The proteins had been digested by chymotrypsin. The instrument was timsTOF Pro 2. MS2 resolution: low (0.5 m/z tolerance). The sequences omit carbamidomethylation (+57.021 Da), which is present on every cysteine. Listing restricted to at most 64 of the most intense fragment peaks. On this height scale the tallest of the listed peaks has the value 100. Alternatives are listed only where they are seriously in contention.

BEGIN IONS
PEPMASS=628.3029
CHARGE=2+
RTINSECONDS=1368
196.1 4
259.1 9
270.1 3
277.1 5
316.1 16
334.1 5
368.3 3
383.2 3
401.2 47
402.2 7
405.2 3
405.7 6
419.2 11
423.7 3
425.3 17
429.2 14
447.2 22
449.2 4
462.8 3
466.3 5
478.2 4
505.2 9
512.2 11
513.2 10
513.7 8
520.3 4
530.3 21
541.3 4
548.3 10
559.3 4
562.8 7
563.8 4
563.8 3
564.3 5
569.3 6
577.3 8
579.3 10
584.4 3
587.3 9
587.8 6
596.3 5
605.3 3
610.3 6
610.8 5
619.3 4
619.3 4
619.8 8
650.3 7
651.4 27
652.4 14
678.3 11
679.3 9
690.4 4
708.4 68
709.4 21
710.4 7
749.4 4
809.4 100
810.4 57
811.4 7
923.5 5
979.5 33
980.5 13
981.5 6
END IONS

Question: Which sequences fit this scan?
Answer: EM[Oxidation]GITGPEGHVL
Certainty: very strong

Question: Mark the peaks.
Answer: 259.1 [b2-H2O+], 277.1 [b2+], 316.1 [b3-H2O+], 334.1 [b3+], 368.3 [y3+], 405.2 [y8++], 419.2 [a4+], 425.3 [y4+], 429.2 [b4-H2O+], 447.2 [b4+], 520.3 [a5+], 530.3 [b5-H2O+], 548.3 [b5+], 577.3 [a6+], 587.3 [b6-H2O+], 605.3 [b6+], 619.3 [precursor-H2O++], 651.4 [y6+], 652.4 [y6+ M+1], 690.4 [y7-H2O+], 708.4 [y7+], 709.4 [y7+ M+1], 809.4 [y8+], 810.4 [y8+ M+1], 979.5 [y10+], 980.5 [y10+ M+1]

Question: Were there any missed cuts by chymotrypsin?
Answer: No site was missed.